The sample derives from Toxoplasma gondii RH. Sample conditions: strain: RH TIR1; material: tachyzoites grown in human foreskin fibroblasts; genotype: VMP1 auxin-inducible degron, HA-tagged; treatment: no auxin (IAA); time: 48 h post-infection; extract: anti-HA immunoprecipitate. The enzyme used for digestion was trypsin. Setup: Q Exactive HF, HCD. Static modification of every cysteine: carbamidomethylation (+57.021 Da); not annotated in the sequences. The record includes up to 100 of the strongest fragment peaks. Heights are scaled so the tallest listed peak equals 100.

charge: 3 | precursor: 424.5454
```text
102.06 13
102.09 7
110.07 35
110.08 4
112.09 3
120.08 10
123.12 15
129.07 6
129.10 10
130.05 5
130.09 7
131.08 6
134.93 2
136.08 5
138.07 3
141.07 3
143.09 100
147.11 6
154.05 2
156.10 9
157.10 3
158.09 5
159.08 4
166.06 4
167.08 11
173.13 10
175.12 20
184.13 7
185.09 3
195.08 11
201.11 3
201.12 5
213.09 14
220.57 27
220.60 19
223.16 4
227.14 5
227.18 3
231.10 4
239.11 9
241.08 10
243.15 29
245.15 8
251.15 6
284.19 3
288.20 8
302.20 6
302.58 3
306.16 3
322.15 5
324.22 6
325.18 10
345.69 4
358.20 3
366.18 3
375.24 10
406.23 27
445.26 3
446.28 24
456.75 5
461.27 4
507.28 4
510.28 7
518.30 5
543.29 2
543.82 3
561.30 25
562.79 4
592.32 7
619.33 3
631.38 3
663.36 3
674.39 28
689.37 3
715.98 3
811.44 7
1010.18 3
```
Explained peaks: {"110.07": "Imm-H", "674.39": "y6", "406.23": "y7++", "561.30": "y5", "446.28": "y4", "175.12": "y1", "102.06": "a1", "375.24": "y3", "241.08": "b2-H2O", "288.20": "y2", "811.44": "y7", "456.75": "y8++", "158.09": "y1-NH3", "507.28": "y9++", "231.10": "a2", "562.79": "y10-H2O++", "366.18": "int(HLD)", "112.09": "Imm-R-NH3", "358.20": "y3-NH3", "543.29": "y5-H2O"}
Peptide call: EETTHLDASLR - almost certain
Modifications: none; Elemental formula: C52H86N16O21; Monoisotopic mass: 1270.6153 Da; Error: -0.8 ppm; Explained intensity: 34%; Backbone bonds with an ion: 9 of 10; Observed mass: 1270.614 Da; Order not shown by the fragments: none